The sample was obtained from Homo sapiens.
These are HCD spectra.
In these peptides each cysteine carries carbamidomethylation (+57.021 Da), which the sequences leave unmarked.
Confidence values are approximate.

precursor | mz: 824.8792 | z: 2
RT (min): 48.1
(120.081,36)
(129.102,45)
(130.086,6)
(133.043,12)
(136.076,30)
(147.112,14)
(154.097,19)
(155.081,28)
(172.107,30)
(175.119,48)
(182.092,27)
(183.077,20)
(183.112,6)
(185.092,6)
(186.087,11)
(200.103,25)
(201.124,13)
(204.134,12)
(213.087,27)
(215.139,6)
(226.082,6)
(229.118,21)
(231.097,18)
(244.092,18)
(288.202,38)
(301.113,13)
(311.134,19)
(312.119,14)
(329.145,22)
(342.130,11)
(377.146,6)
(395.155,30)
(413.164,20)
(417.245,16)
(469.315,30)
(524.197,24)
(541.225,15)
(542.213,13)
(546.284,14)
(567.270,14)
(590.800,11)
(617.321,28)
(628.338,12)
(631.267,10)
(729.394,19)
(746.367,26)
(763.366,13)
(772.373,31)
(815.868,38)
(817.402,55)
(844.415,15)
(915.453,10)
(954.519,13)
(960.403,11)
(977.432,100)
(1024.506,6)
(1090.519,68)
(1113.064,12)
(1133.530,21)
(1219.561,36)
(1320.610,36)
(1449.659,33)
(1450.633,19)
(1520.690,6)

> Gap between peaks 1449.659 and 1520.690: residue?
The separation is 71.031, consistent with alanine (A) at residue mass 71.037.

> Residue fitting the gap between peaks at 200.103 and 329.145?
Between the peaks lies a gap of 129.042, matching glutamate (E), for which the residue mass is 129.043.

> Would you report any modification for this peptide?
Nope.

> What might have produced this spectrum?
QAETELCAEAEELR, probability 99%

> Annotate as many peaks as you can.
imm. C(cam) (133.043), a2 (172.107), y1 (175.119), b2-H2O (182.092), b2-NH3 (183.077), b2 (200.103), internal ET-H2O (213.087), internal ET (231.097), y2 (288.202), b3-H2O (311.134), b3-NH3 (312.119), b3 (329.145), b4-NH3 (413.164), y3 (417.245), b5-H2O (541.225), b5-NH3 (542.213), y4 (546.284), y5 (617.321), y6 (746.367), parent-H2O++ (815.868), y7 (817.402), y8-NH3 (960.403), y8 (977.432), y9 (1090.519), y10 (1219.561), y11 (1320.610), y12 (1449.659), y13 (1520.690)

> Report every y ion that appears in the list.
y1, y2, y3, y4, y5, y6, y7, y8, y9, y10, y11, y12 and y13.

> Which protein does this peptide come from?
Myosin-9 (MYH9, P35579), residues 890 to 903.

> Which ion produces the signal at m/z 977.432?
The peak at m/z 977.432 comes from y8, that is, the last 8 residues (CAEAEELR), charge 1+.